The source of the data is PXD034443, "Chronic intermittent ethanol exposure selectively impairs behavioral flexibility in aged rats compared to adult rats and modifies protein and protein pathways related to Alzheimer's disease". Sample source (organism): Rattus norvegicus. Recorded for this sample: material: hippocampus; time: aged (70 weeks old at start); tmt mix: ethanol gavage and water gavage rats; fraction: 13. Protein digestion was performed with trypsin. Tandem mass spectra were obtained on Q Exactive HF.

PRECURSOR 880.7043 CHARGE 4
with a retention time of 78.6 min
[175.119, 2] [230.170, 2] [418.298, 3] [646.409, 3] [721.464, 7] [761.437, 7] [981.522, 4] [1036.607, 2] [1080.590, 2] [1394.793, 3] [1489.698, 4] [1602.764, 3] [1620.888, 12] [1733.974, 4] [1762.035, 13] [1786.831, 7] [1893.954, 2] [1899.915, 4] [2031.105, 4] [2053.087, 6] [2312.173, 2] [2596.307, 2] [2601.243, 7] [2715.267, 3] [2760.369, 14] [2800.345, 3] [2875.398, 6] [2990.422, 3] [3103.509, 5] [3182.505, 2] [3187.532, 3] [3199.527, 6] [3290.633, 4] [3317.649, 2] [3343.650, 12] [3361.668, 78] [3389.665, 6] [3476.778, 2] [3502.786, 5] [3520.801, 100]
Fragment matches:
1620.888	y12
761.437	b4
721.464	y3
1786.831	b13
1489.698	b10
981.522	b6
2031.105	y16
1899.915	b14
1733.974	y13
1394.793	y10
418.298	b1
646.409	b3
175.119	y1
2596.307	y21
1036.607	y6
1080.590	b7
Best match: [+304.2071]-LIDDYGVEEEPAELPEGTSLTVDNK[+304.2071]R + a sodium ion in place of a proton (+21.982 Da) (site open)
Match confidence: 0.90
Other candidates: none
Precursor neutral mass: 3518.788 Da